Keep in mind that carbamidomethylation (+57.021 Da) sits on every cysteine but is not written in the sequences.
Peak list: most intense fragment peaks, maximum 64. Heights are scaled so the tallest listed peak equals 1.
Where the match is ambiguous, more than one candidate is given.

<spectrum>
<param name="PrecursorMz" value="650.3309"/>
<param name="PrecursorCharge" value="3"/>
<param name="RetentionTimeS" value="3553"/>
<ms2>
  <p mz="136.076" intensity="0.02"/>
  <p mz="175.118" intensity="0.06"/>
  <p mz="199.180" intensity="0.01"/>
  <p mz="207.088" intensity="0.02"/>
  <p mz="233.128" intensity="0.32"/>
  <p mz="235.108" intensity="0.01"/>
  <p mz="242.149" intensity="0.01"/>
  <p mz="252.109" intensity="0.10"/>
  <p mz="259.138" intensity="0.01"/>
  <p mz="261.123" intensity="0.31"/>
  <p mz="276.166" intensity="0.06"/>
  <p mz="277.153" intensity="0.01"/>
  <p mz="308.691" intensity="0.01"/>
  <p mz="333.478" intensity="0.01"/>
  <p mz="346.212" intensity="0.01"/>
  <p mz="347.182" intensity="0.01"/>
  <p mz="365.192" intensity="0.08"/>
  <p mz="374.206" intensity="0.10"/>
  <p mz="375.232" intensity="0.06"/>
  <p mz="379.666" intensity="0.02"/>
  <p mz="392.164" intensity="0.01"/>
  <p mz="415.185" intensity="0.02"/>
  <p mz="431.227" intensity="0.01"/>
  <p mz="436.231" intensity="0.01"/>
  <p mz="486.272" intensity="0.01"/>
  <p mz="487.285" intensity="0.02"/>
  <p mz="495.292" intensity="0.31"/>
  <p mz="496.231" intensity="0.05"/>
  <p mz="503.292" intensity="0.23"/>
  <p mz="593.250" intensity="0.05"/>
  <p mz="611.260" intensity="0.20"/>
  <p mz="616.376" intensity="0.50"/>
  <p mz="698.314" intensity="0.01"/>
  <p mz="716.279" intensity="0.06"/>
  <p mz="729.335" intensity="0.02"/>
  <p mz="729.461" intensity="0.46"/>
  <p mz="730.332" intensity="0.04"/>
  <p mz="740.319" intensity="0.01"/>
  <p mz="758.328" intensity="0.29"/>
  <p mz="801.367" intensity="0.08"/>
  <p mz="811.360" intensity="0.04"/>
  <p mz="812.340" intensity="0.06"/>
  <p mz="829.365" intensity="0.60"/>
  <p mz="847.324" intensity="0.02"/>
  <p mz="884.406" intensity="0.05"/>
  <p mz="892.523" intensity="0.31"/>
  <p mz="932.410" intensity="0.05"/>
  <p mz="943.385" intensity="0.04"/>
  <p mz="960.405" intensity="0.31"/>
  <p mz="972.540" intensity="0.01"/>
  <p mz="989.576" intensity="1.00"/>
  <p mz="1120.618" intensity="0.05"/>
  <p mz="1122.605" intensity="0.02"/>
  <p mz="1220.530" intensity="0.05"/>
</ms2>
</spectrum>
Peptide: HNIMDFAMPYIIQVTR (very high, 98%)
Modifications: none | Elemental formula: C88H137N23O23S2 | Precursor error: +0.5 ppm | Backbone bonds with an ion: 14 of 15
Peak annotations: 136.076 = Y immonium, 175.118 = y1, 233.128 = internal PY-CO, 242.149 = internal IQ, 252.109 = b2, 259.138 = y2-NH3, 261.123 = internal PY, 276.166 = y2, 277.153 = internal YI, 308.691 = y5²⁺, 347.182 = b3-H2O, 365.192 = b3, 374.206 = internal PYI, 375.232 = y3, 379.666 = b6²⁺, 392.164 = internal MPY, 415.185 = b7²⁺, 495.292 = y8²⁺, 496.231 = b4, 503.292 = y4, 593.250 = b5-H2O, 611.260 = b5, 616.376 = y5, 729.461 = y6, 730.332 = a6, 740.319 = b6-H2O, 758.328 = b6, 801.367 = a7, 811.360 = b7-H2O, 812.340 = b7-NH3, 829.365 = b7, 892.523 = y7, 932.410 = a8, 943.385 = b8-NH3, 960.405 = b8, 972.540 = y8-NH3, 989.576 = y8, 1120.618 = y9, 1220.530 = b10

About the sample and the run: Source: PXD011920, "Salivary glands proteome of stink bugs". The sample: material: salivary glands (mature females); extract: soluble protein, trypsin digest. The proteins had been digested by trypsin. Instrument used: Q Exactive Plus.